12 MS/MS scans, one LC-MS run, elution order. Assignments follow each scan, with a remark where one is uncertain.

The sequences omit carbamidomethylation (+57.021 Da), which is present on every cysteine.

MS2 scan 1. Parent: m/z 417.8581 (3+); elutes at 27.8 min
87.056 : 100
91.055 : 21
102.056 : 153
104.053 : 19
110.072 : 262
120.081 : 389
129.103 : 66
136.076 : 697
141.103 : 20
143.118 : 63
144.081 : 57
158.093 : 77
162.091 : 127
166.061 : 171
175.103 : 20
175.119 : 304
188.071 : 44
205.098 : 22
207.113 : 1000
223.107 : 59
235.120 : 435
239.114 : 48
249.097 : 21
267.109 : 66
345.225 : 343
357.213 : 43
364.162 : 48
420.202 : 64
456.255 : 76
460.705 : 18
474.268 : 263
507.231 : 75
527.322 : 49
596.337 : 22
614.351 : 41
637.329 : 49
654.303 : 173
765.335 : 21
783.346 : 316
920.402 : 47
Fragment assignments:
102.056: imm(E)
104.053: imm(M)
110.072: imm(H)
120.081: imm(F)
158.093: y1-NH3
175.119: y1
207.113: a2
235.120: PH internal
239.114: HE-CO internal
249.097: HE-H2O internal
267.109: HE internal
364.162: b6-H2O 2+
420.202: y4
460.705: y8 2+
507.231: y5
654.303: y6
765.335: y7-H2O
783.346: y7
920.402: y8
Peptide call: SFPHEFSGGMR
Assignment confidence: very likely, 90%
Chemical formula: C55H78N16O16S
Probable co-eluting peptide: KVEIGSYEGLR (3+), giving y3 345.225, b3 357.213, y4 474.268, b5 527.322, b6 614.351, y5 637.329

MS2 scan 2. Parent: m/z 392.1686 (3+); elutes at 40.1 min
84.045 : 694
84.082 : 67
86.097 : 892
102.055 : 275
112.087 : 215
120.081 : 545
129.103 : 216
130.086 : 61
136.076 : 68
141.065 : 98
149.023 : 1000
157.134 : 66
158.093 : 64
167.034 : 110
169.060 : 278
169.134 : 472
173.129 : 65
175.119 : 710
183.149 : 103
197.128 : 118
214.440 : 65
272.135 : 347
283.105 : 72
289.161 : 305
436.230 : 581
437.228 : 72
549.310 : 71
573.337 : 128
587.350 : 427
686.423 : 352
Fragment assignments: -
Peptide call: no reliable match

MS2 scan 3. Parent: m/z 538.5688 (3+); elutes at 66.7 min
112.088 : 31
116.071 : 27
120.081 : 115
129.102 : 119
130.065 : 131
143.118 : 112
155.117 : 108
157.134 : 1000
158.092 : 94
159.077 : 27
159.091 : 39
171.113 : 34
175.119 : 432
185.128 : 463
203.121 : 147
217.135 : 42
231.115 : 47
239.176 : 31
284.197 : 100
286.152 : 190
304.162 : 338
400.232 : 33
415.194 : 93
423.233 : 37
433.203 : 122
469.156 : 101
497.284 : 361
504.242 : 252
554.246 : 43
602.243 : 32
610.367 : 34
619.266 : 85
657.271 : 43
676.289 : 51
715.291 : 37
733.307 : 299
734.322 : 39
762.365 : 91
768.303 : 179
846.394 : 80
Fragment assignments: -
Peptide call: none found

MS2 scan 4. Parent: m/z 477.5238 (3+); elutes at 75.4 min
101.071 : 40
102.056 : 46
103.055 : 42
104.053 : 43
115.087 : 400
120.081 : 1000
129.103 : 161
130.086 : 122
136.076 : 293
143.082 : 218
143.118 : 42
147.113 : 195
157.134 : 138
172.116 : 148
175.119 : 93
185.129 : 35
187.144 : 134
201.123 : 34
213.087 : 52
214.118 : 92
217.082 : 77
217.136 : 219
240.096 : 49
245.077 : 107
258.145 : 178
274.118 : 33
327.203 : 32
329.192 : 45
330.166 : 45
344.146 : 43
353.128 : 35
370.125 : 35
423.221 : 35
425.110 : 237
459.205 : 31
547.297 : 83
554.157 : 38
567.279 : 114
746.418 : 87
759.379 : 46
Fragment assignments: -
Peptide call: no reliable match

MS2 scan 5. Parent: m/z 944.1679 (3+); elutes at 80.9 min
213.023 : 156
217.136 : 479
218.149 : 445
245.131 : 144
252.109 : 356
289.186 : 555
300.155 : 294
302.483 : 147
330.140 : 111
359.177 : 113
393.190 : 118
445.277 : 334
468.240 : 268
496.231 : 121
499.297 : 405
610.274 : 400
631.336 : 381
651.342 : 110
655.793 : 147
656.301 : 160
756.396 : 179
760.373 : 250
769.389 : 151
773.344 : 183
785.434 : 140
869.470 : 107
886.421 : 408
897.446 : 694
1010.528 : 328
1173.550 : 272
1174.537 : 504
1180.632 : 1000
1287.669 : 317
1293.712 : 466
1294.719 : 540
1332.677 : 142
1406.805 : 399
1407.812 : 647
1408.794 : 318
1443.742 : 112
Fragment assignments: -
Peptide call: no peptide assigned
A peptide near this m/z would explain some peaks: MLNHNYIGTEHILLGLIHEGEGVAAK (3+), giving y2 218.149, b2 245.131, y3 289.186, b3 359.177, y5 445.277, b4 496.231, b5 610.274, b6 773.344, b7 886.421, y9 897.446, y10 1010.528, y12 1180.632, y13 1293.712, y14 1406.805

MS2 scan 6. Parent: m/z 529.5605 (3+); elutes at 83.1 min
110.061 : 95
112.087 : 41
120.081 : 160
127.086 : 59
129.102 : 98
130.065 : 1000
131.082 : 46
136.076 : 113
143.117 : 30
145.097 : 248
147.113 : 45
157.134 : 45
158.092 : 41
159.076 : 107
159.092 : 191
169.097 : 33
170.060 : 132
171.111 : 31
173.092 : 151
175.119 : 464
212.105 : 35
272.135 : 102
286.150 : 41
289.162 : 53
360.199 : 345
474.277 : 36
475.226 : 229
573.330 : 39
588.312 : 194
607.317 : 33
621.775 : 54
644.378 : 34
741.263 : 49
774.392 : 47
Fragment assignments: -
Peptide call: unknown

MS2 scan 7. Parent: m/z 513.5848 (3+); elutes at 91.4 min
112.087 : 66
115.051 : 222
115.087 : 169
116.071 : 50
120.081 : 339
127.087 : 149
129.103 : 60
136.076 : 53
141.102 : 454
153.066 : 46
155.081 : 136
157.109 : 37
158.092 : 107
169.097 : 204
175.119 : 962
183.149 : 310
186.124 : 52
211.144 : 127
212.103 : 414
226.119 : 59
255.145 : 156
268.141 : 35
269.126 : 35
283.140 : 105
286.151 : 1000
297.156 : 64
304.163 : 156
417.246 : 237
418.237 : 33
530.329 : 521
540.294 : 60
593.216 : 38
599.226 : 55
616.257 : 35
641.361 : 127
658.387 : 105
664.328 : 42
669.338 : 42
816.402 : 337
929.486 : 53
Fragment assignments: -
Peptide call: unknown

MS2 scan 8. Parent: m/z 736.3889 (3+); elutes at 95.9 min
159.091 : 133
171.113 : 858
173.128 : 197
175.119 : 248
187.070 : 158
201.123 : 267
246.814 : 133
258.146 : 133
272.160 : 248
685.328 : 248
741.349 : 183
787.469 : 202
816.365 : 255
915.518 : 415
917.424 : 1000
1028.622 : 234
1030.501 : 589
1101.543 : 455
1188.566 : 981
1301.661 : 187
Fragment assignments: -
Peptide call: unknown

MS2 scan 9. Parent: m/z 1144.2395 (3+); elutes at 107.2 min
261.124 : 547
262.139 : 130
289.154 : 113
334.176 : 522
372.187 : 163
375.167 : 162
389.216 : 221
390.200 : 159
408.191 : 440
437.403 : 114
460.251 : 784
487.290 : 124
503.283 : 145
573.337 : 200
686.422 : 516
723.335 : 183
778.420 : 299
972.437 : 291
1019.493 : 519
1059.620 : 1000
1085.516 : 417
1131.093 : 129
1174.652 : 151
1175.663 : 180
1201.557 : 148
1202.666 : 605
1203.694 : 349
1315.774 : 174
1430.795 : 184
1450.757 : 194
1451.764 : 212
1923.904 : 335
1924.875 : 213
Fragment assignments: -
Peptide call: none found
A peptide near this m/z would explain some peaks: GYINPYFVTDPERQEAVFEDPYILIANQK (3+), giving b3 334.176, y3 389.216, y4 460.251, y5 573.337, y6 686.422, y9 1059.620, y10 1174.652, y12 1450.757

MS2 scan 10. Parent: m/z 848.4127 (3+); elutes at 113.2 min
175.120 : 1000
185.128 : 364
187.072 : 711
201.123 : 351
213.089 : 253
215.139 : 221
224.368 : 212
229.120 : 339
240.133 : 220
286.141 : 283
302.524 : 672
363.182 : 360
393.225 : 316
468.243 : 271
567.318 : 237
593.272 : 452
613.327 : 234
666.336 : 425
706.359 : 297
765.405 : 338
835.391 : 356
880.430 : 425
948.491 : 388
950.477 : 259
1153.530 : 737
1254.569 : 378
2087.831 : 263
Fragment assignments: -
Peptide call: unassigned

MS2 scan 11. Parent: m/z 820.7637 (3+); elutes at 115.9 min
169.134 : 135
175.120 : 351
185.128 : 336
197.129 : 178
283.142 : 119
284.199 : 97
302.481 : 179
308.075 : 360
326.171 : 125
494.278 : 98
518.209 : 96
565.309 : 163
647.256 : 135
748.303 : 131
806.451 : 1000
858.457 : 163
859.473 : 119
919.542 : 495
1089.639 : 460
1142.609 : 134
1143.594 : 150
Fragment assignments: -
Peptide call: unknown

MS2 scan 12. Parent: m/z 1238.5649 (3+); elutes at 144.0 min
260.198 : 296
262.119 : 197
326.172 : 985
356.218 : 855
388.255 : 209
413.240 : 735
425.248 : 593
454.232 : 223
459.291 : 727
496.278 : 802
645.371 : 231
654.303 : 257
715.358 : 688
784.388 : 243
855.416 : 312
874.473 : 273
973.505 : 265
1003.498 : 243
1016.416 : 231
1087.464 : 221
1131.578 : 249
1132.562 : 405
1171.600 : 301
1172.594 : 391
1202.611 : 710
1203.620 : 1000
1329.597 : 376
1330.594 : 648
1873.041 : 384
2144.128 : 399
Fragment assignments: -
Peptide call: no confident match

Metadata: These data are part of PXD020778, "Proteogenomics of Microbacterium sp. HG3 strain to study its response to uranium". Species: Microbacterium sp. Sample details: strain: HG3. Proteins were proteolysed with trypsin. The instrument in this experiment was Q Exactive HF.